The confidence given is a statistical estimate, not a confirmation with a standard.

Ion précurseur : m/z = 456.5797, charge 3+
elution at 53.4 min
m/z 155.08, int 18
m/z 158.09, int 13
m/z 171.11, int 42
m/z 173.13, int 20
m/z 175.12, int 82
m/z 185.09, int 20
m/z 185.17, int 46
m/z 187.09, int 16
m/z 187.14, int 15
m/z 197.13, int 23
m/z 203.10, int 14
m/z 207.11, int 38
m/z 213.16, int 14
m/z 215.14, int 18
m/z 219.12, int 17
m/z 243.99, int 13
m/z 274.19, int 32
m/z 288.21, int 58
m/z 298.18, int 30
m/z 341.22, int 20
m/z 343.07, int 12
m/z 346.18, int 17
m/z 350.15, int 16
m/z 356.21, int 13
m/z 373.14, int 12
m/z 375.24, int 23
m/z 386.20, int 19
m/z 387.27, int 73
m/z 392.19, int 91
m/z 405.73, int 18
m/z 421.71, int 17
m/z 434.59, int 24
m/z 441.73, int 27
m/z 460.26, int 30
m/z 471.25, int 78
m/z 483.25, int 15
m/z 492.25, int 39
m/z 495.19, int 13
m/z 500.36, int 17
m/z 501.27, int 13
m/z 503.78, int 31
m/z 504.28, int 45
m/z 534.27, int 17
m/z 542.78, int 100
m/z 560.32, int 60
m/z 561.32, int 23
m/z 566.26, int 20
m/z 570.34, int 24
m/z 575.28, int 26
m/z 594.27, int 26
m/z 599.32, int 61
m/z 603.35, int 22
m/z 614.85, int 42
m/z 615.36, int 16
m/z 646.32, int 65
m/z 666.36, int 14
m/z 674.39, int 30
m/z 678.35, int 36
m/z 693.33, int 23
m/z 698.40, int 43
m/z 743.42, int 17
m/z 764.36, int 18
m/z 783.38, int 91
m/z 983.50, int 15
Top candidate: GIITTVHADGEVR (confident)
PTMs: none
Elemental formula: C58H98N18O20
Monoisotopic mass: 1366.7205 Da
Error: -2.3 ppm
Bond coverage: 10 of 12
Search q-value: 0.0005
Neutral mass: 1366.717 Da
Residues the ladder does not order: G1-I2, G10-E11
Marked peaks: 158.09 y1-NH3 | 171.11 b2 | 175.12 y1 | 274.19 y2 | 373.14 int(ADGE) | 392.19 y7++ | 441.73 y8++ | 460.26 y4 | 492.25 y9++ | 534.27 y10-NH3++ | 542.78 y10++ | 575.28 y5 | 599.32 y11++ | 646.32 y6 | 783.38 y7 | 983.50 y9

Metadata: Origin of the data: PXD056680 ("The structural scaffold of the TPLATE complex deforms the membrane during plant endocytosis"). The material is from Arabidopsis thaliana. Proteins were cut into peptides with trypsin.